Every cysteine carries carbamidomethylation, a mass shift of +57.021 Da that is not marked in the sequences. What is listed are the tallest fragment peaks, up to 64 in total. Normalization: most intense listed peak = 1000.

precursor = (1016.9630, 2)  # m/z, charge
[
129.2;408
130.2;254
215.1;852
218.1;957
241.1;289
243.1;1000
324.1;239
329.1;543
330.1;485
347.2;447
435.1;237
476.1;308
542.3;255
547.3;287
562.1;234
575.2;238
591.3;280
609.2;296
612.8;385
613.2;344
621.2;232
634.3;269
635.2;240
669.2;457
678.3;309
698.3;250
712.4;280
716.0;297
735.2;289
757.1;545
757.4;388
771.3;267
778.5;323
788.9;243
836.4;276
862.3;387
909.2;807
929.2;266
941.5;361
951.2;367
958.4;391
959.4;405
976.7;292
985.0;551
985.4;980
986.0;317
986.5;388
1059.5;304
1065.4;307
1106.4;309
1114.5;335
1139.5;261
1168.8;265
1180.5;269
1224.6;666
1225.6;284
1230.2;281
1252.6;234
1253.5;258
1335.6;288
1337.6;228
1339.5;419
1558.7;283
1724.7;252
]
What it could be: {"IEVDTERDFFM(+15.99)SAEEAK": "99%"}
Formula: C87H133N21O33S; Calculated monoisotopic mass: 2031.9095 Da; Explained intensity: 27%; Bond coverage: 9 of 16; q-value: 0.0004; From protein: ATP-dependent Clp protease proteolytic subunit (clpP, Q118P5); Position in protein: 190-206; Taxon: Trichodesmium erythraeum
Peaks accounted for:
[
129.2;408 <y1-H2O>
130.2;254 <?>
215.1;852 <a2>
218.1;957 <y2>
241.1;289 <?>
243.1;1000 <b2>
324.1;239 <b3-H2O>
329.1;543 <?>
330.1;485 <?>
347.2;447 <y3>
435.1;237 <?>
476.1;308 <y4>
542.3;255 <?>
547.3;287 <y5>
562.1;234 <?>
575.2;238 <?>
591.3;280 <?>
609.2;296 <?>
612.8;385 <?>
613.2;344 <?>
621.2;232 <?>
634.3;269 <y6>
635.2;240 <?>
669.2;457 <b6-H2O>
678.3;309 <?>
698.3;250 <?>
712.4;280 <?>
716.0;297 <?>
735.2;289 <?>
757.1;545 <?>
757.4;388 <?>
771.3;267 <?>
778.5;323 <?>
788.9;243 <y13++>
836.4;276 <?>
862.3;387 <?>
909.2;807 <?>
929.2;266 <?>
941.5;361 <?>
951.2;367 <?>
958.4;391 <b8>
959.4;405 <?>
976.7;292 <?>
985.0;551 <?>
985.4;980 <?>
986.0;317 <?>
986.5;388 <?>
1059.5;304 <?>
1065.4;307 <?>
1106.4;309 <?>
1114.5;335 <?>
1139.5;261 <?>
1168.8;265 <?>
1180.5;269 <?>
1224.6;666 <?>
1225.6;284 <?>
1230.2;281 <?>
1252.6;234 <b10>
1253.5;258 <?>
1335.6;288 <?>
1337.6;228 <?>
1339.5;419 <?>
1558.7;283 <y13-H2O>
1724.7;252 <?>
]

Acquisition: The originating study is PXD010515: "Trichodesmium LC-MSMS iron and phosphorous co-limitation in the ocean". Sample origin: Trichodesmium erythraeum IMS101. Recorded for this sample: strain: IMS101. Enzyme used for proteolysis: trypsin. Analysis was carried out on Orbitrap Fusion. Fragment tolerance: 0.5 m/z.